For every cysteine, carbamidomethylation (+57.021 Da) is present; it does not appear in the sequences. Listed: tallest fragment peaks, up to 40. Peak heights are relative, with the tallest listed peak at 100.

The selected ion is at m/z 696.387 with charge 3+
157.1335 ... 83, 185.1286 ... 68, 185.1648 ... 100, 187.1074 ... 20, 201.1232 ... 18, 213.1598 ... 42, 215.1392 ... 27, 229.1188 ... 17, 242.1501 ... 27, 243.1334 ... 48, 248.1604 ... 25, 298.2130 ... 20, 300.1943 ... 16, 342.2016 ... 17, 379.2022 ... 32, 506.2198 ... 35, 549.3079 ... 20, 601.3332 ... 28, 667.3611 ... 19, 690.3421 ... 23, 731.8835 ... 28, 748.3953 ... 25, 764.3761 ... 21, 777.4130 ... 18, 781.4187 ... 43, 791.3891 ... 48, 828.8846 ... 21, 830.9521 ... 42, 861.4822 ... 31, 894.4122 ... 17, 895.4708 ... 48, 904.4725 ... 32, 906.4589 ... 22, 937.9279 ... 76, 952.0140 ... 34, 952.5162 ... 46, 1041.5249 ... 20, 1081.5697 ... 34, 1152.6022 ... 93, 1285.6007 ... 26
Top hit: ALLEVVESGGKNIEVAVMTK - 0.99
Formula: C91H159N23O30S
Calculated mass: 2086.1344 Da
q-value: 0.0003
Residues whose order the peaks leave open: A1-L2, S8-I13, E14-V15, A16-V17, T19-K20
Fragment matches:
157.13	a2
185.13	b2
248.16	y2
298.21	b3
342.20	internal LEV
379.20	y3
549.31	y5
667.36	y13^2
731.88	y14^2
777.41	y7
781.42	y15^2
830.95	y16^2
895.47	y17^2
952.01	y18^2
952.52	y18^2 iso1

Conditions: The proteins had been digested by trypsin. Instrument of acquisition: Q Exactive HF.